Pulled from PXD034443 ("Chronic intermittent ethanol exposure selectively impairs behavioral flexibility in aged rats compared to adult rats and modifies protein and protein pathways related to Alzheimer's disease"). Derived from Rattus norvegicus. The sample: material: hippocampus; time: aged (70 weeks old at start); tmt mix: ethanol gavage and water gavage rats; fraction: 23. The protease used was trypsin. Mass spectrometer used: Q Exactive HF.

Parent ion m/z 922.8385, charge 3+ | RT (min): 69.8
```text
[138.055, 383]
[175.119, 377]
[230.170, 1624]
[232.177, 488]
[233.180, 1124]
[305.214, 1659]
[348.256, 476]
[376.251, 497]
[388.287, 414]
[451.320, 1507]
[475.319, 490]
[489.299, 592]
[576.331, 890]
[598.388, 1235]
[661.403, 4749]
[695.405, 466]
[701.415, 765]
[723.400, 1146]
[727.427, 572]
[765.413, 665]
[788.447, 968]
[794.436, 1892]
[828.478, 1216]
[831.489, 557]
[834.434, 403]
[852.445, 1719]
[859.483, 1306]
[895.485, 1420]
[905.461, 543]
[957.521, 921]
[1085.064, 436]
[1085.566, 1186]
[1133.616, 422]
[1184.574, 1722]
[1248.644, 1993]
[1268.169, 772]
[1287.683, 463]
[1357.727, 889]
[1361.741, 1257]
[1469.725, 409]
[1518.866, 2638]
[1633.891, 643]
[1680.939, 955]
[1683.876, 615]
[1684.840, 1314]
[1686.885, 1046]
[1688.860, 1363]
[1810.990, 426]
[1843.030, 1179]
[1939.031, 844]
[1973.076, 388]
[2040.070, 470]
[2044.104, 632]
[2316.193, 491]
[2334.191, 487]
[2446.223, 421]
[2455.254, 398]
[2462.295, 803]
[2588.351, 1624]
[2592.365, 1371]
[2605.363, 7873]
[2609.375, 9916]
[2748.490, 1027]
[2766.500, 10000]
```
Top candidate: (tmtpro)-PSSFAEPLDK(tmtpro)EETEFK(tmtpro)
Estimated probability: 0.99
PTMs: a TMTpro tag on the N-terminus, a TMTpro tag on K10 and a TMTpro tag on K16 | Formula: C107[13C]21H199N21[15N]6O39 | Monoisotopic mass: 2765.4945 Da | Explained intensity: 37% | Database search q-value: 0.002 | Termini: one end was not made by the enzyme
Fragment ions: cleaved tag (305.214), y1 (451.320), b2 (489.299), b3 (576.331), y2 (598.388), a4 (695.405), b4 (723.400), y3 (727.427), b5 (794.436), y4 (828.478), b6-18 (905.461), y5 (957.521), b14^2 (1085.064), b8 (1133.616), b9 (1248.644), y7 (1518.866), y8 (1633.891), b10 (1680.939), b12 (1939.031), y11 (1973.076), b13 (2040.070), y12 (2044.104), b15 (2316.193), prec (2766.500)